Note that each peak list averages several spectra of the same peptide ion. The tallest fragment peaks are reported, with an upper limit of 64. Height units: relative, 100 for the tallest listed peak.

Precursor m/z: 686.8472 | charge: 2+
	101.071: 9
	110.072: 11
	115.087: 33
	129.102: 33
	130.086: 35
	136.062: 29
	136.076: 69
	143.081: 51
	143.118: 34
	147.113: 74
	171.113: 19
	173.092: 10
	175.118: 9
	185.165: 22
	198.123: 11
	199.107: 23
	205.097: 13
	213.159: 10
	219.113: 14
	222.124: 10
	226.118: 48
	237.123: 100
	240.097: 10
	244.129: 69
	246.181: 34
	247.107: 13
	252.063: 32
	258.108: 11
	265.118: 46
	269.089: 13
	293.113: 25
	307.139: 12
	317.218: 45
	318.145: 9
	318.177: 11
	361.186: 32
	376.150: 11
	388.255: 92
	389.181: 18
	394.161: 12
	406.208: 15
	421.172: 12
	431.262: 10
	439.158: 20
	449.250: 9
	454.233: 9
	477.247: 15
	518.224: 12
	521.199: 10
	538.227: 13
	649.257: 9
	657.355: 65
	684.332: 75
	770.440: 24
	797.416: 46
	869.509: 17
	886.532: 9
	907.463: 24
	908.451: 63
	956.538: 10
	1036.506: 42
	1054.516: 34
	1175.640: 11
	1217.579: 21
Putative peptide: AAT[+79.9663]YEQIKAAVK
Certainty: 0.65
Lower-ranked matches: AATY[+79.9663]EQIKAAVK (0.30)
Localization is not certain.
Taxon: Escherichia coli
Matched peaks for the first candidate: 147.113 is y1, 246.181 is y2, 317.218 is y3, 388.255 is y4, 886.532 is y8, 143.081 is b2, 129.102 is y1-H2O, 130.086 is y1-NH3, 869.509 is y8-NH3, 226.118 is b3-H3PO4, 389.181 is b4-H3PO4, 518.224 is b5-H3PO4, 115.087 is a2, 421.172 is int YEQ, 101.071 is Q immonium, 136.076 is Y immonium

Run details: Organism(s): Escherichia coli. The method of fragmentation was HCD.